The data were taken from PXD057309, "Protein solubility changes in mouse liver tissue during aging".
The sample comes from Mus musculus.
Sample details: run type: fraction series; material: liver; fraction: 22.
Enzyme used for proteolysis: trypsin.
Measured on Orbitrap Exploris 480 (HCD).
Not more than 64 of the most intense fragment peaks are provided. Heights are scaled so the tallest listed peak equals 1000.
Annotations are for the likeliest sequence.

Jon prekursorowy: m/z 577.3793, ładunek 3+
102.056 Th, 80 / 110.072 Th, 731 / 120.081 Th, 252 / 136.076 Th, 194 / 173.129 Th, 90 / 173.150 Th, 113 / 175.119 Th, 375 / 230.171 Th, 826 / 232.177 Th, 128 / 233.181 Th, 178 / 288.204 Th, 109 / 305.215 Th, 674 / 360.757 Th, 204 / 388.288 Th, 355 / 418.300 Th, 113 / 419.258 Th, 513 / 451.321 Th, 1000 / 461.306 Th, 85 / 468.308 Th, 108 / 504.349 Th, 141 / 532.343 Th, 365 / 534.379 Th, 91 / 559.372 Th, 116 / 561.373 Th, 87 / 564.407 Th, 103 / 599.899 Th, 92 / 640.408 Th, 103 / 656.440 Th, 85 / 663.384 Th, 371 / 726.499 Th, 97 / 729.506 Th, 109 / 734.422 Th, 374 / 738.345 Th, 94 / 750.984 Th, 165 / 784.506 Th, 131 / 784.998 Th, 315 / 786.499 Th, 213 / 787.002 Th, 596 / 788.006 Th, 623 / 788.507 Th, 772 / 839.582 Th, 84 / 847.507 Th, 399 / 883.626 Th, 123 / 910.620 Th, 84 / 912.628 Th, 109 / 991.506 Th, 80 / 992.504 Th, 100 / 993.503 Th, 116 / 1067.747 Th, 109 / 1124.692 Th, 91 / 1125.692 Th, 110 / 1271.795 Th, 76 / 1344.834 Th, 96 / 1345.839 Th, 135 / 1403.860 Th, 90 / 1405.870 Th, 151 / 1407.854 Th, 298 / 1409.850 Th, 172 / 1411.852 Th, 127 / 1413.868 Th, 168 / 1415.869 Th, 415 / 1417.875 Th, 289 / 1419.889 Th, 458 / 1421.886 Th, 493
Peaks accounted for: 305.215 = tag ion | 419.258 = b(1)+ | 451.321 = y(1)+ | 504.349 = a(2)+ | 532.343 = b(2)+ | 534.379 = y(4)++ | 599.899 = y(5)++ | 640.408 = b(6)++ | 656.440 = y(6)++ | 663.384 = b(3)+ | 734.422 = b(4)+ | 847.507 = b(5)+ | 883.626 = y(2)+ | 1067.747 = y(4)+
Leading candidate: [+304.2071]-NLMALK[+304.2071]K[+304.2071]
Conf.: 0.99
Modifications: a TMTpro tag on the N-terminus, a TMTpro tag on K6 and a TMTpro tag on K7
Calculated mass: 1729.1106 Da
Protein: Palmitoyl-protein thioesterase 1 (Ppt1, O88531)
Taxon: Mus musculus
Observed mass: 1729.116 Da